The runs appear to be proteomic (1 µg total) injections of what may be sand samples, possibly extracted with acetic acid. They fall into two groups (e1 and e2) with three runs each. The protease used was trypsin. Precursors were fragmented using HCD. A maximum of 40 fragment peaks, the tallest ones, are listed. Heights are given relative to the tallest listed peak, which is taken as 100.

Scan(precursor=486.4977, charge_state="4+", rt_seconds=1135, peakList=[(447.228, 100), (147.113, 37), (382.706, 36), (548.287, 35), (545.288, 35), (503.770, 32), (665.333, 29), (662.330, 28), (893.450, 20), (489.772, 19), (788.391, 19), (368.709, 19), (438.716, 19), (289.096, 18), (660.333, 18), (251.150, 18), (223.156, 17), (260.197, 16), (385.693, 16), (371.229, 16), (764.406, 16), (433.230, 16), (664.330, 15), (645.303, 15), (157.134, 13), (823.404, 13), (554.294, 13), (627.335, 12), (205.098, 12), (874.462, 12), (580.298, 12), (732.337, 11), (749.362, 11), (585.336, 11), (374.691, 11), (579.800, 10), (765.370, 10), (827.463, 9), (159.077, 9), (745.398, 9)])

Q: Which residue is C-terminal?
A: It is lysine (K).

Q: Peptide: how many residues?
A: Peptide length = 17 residues.

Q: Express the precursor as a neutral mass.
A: 1941.962 Da, i.e. (m/z − 1.00728) × 4.

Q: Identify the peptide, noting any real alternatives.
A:
  KGELQAHEITSSNC(+57.02)QIK, 99%

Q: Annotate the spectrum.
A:
  447.23 b8++
  147.11 y1+
  382.71 b7++
  548.29 y4+
  545.29 b10-H2O++
  503.77 b9++
  662.33 y5+
  893.45 b8+
  438.72 b8-NH3++
  289.10 internal-C(+57.02)Q
  260.20 y2+
  371.23 y3-NH3+
  764.41 b7+
  645.30 y5-NH3+
  554.29 b10++
  732.34 y6-NH3+
  749.36 y6+

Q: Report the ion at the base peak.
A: It is b8++ at m/z 447.228: the first 8 residues (KGELQAHE), charge 2+.